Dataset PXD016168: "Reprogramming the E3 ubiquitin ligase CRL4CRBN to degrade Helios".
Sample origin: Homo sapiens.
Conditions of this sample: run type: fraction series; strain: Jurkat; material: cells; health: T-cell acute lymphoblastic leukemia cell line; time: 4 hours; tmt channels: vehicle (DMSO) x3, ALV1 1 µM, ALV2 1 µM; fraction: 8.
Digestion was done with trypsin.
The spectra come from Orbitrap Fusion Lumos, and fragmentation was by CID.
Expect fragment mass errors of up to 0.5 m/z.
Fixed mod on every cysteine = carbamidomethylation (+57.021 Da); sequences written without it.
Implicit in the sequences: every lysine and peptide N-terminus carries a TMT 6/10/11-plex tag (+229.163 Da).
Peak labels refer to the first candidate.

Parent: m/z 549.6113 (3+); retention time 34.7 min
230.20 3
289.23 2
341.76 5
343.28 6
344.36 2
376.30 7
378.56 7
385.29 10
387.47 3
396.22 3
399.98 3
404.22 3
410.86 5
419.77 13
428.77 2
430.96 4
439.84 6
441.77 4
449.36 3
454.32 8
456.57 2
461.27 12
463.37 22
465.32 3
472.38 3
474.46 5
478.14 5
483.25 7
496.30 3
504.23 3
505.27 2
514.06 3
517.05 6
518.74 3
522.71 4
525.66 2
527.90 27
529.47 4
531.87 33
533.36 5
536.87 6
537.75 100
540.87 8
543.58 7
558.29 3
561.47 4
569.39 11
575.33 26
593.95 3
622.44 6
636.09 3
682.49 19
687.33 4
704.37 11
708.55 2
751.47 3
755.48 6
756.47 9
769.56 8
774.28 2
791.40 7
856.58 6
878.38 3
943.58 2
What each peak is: 289.23 = y3+, 385.29 = b5++, 396.22 = y8++, 404.22 = y4+, 439.84 = y9++, 461.27 = y5+, 463.37 = b7-H2O++, 472.38 = b7++, 483.25 = y10++, 527.90 = b8-H2O++, 536.87 = b8++, 558.29 = y6-NH3+, 569.39 = b3+, 575.33 = y6+, 682.49 = b4+, 704.37 = y7+, 751.47 = b5-H2O+, 769.56 = b5+, 791.40 = y8+, 856.58 = b6+, 878.38 = y9+, 943.58 = b7+
Call: EPLLSSSENGN[+0.9840]GGR
How sure: secure, 98%
Mods: deamidation on N11 | Chemical formula: C64[13C]4H112N19[15N]O27 | Calculated mass: 1645.8110 Da | Error: +0.6 ppm | Intensity explained: 39% | Backbone bonds with an ion: 9 of 13 | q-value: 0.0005 | Neutral mass: 1645.812 Da | Stretches of unproven order: E1-L3, G12-R14